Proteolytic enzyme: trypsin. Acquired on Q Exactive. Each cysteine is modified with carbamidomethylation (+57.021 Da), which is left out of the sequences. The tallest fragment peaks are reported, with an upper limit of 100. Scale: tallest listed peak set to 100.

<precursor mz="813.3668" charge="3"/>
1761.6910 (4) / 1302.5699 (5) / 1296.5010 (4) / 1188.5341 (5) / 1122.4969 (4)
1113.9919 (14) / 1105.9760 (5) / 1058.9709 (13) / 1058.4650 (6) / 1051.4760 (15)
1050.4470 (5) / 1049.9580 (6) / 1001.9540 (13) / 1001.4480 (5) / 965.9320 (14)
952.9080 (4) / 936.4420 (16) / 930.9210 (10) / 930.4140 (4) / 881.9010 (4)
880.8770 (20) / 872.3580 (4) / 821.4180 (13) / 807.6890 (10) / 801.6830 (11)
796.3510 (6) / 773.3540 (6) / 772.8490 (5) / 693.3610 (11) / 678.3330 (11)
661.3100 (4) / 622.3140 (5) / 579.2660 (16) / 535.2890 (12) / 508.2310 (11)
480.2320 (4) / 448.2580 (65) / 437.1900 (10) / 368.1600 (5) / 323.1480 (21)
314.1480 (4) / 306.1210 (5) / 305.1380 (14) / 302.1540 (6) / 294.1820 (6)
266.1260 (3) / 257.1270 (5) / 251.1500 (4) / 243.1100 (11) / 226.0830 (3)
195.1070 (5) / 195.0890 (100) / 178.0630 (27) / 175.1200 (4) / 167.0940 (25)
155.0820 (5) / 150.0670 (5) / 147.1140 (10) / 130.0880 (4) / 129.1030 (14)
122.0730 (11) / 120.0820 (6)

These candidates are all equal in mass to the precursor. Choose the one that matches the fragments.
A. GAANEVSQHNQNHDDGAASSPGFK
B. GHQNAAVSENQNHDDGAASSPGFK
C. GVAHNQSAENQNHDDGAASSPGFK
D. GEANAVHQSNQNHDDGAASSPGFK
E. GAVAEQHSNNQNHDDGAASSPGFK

Answer: B, GHQNAAVSENQNHDDGAASSPGFK.

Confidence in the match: firm
Marked peaks: imm. F at 120.0820, y1-H2O at 129.1030, y1-NH3 at 130.0880, y1 at 147.1140, internal-PG at 155.0820, a2 at 167.0940, b2 at 195.0890, internal-QN at 243.1100, internal-NAA at 257.1270, internal-HQ at 266.1260, y2 at 294.1820, b3-H2O at 305.1380, b3-NH3 at 306.1210, internal-QNA at 314.1480, b3 at 323.1480, b4 at 437.1900, y4 at 448.2580, a5 at 480.2320, b5 at 508.2310, y5 at 535.2890, b6 at 579.2660, y6 at 622.3140, b7-NH3 at 661.3100, b7 at 678.3330, y7 at 693.3610, y15 2+ at 772.8490, y15 2+ isotope at 773.3540, parent-NH3 3+ at 807.6890, y9 at 821.4180, y17-NH3 2+ at 872.3580, y17 2+ at 880.8770, y18 2+ at 930.4140, y10 at 936.4420, y19 2+ at 965.9320, y20 2+ at 1001.4480, y21-NH3 2+ at 1049.9580, y11 at 1051.4760, y21 2+ at 1058.4650, y21 2+ isotope at 1058.9709, y22-NH3 2+ at 1113.9919, y22 2+ at 1122.4969, y12 at 1188.5341, y13 at 1302.5699